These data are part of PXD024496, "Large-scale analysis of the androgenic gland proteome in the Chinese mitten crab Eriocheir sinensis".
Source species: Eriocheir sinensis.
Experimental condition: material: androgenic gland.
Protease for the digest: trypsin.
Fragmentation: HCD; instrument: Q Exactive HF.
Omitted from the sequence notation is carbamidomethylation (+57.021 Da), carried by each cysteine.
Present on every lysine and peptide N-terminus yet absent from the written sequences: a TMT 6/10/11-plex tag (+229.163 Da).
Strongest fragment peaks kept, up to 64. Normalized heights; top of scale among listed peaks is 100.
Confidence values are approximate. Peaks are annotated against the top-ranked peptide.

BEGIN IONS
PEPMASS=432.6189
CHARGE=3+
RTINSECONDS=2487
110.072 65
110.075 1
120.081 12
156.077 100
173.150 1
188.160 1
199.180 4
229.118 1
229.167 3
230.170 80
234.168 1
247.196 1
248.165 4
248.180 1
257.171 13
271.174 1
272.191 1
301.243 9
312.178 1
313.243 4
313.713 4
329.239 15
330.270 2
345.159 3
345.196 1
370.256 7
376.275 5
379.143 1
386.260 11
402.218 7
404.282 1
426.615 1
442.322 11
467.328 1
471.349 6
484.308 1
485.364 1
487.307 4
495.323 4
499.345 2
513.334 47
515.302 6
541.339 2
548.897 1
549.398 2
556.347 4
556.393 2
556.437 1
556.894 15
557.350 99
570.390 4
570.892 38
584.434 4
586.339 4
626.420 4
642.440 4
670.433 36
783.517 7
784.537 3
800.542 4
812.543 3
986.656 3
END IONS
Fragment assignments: 156.077 [y1 +H], 513.334 [y2 +K], 257.171 [y2^2], 626.420 [y3 +I], 313.713 [y3^2], 370.256 [y4^2 +L], 484.308 [y6^2 +ID], 329.239 [b1 +V], 442.322 [b2 +I], 557.350 [b3 +D], 670.433 [b4 +L], 783.517 [b5 +I], 570.892 [b6^2 +K], 495.323 [y2-H2O], 301.243 [a1], 642.440 [a4], 426.615 [p-H2O^3], 229.118 [ID internal], 471.349 [IK internal], 584.434 [LIK internal], 110.072 [immonium H], 230.170 [cleaved tag]
Candidate sequences: {"VIDLIKH": "99%"}
Modified residues: only the fixed ones
Precursor mass error: -2.3 ppm
Explained intensity: 81%
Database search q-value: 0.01
Neutral mass: 1294.835 Da
Termini: one end was not made by the enzyme
Stretches of unproven order: none